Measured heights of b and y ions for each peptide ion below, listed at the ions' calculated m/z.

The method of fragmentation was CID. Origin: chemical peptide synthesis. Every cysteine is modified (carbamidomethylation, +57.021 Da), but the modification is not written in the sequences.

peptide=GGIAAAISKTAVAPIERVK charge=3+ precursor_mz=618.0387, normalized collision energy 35
228.134:30[b3] 299.171:40[b4] 370.208:50[b5] 371.235:390[y6 2+] 402.282:30[y3]
406.753:170[y7 2+] 435.756:20[b10 2+] 441.246:70[b6] 456.287:40[y8 2+] 471.274:60[b11 2+]
491.806:20[y9 2+] 520.809:70[b12 2+] 531.325:80[y4] 542.330:130[y10 2+] 554.330:60[b7]
556.327:70[b13 2+] 606.377:20[y11 2+] 641.362:40[b8] 644.409:80[y5] 649.893:210[y12 2+]
706.435:350[y13 2+] 725.917:10[b16 2+] 741.462:999[y6] 769.457:30[b9] 777.472:679[y15 2+]
803.967:50[b17 2+] 812.499:460[y7] 853.502:70[b18 2+] 869.533:20[y17 2+] 870.504:30[b10]
911.567:50[y8] 941.541:140[b11] 982.604:10[y9] 1040.610:80[b12] 1083.652:20[y10]
1111.647:110[b13]

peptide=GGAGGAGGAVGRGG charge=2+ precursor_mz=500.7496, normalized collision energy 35
186.087:20[b3] 243.109:50[b4] 289.162:80[y3] 300.130:70[b5] 346.183:679[y4]
351.188:10[y9 2+] 371.167:360[b6] 379.699:100[y10 2+] 408.210:190[y11 2+] 428.189:80[b7]
434.723:410[b12 2+] 443.728:160[y12 2+] 445.252:350[y5] 463.234:120[b13 2+] 472.239:40[y13 2+]
485.210:50[b8] 516.289:130[y6] 556.247:70[b9] 573.310:270[y7] 630.332:999[y8]
655.316:280[b10] 701.369:190[y9] 712.337:50[b11] 758.390:170[y10] 815.412:90[y11]
868.438:10[b12]

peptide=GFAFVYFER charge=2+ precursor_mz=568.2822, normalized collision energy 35
175.119:40[y1] 205.097:140[b2] 276.134:220[b3] 304.162:110[y2] 357.184:60[y5 2+]
423.203:300[b4] 430.719:70[y6 2+] 451.230:310[y3] 466.237:130[y7 2+] 522.271:859[b5]
539.771:739[y8 2+] 614.293:999[y4] 685.334:300[b6] 713.362:719[y5] 832.403:130[b7]
860.430:619[y6] 931.467:400[y7] 961.445:140[b8]

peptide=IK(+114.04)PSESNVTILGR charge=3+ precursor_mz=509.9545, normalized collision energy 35
175.119:10[y1] 227.145:10[b3 2+] 229.658:20[y4 2+] 232.140:130[y2] 270.661:40[b4 2+]
280.182:50[y5 2+] 329.716:50[y6 2+] 345.224:360[y3] 356.229:210[b2] 378.698:10[b6 2+]
386.737:30[y7 2+] 430.253:20[y8 2+] 435.719:250[b7 2+] 453.282:20[b3] 458.309:350[y4]
485.254:879[b8 2+] 494.775:30[y9 2+] 535.777:300[b9 2+] 559.356:999[y5] 586.817:170[y11 2+]
592.320:130[b10 2+] 648.862:150[b11 2+] 658.425:90[y6] 669.357:30[b5] 677.372:20[b12 2+]
707.886:30[y12 2+] 756.389:30[b6] 870.432:100[b7] 969.500:40[b8]

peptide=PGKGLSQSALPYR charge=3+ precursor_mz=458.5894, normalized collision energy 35
175.119:40[y1] 218.121:100[y3 2+] 227.145:10[b5 2+] 270.661:10[b6 2+] 274.663:60[y4 2+]
283.176:60[b3] 310.182:40[y5 2+] 334.690:70[b7 2+] 338.182:40[y2] 340.198:30[b4]
353.698:30[y6 2+] 378.206:60[b8 2+] 413.725:200[b9 2+] 417.727:30[y7 2+] 435.235:999[y3]
461.243:30[y8 2+] 470.267:60[b10 2+] 518.793:20[b11 2+] 540.314:60[b6] 546.296:20[y10 2+]
548.319:410[y4] 600.325:20[b12 2+] 610.343:20[y11 2+] 619.356:210[y5] 638.854:70[y12 2+]
668.373:50[b7] 706.388:220[y6] 755.405:20[b8] 826.442:50[b9] 939.526:20[b10]

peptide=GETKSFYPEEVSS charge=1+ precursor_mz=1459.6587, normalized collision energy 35
503.246:20[b5] 647.288:220[y6] 650.314:40[b6] 810.352:250[y7] 813.378:609[b7]
910.430:30[b8] 957.420:70[y8] 1039.473:110[b9] 1044.452:70[y9] 1168.516:350[b10]
1172.547:90[y10] 1267.584:999[b11] 1273.595:509[y11] 1354.616:430[b12]

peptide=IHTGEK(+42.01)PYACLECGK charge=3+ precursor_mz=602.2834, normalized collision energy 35
204.134:20[y2] 251.150:30[b2] 352.198:20[b3] 354.687:210[b6 2+] 364.165:150[y3]
383.665:160[y6 2+] 403.214:90[b7 2+] 409.219:10[b4] 419.183:140[y7 2+] 484.745:589[b8 2+]
493.208:230[y4] 500.715:30[y8 2+] 520.264:999[b9 2+] 538.262:60[b5] 549.241:779[y9 2+]
606.292:20[y5] 634.294:50[y10 2+] 656.821:230[b11 2+] 698.815:20[y11 2+] 708.367:440[b6]
721.343:210[b12 2+] 727.326:30[y12 2+] 766.322:699[y6] 777.850:70[y13 2+] 801.358:100[b13 2+]
829.869:40[b14 2+] 837.359:400[y7] 968.484:70[b8] 1000.423:40[y8] 1039.521:60[b9]
1097.475:190[y9]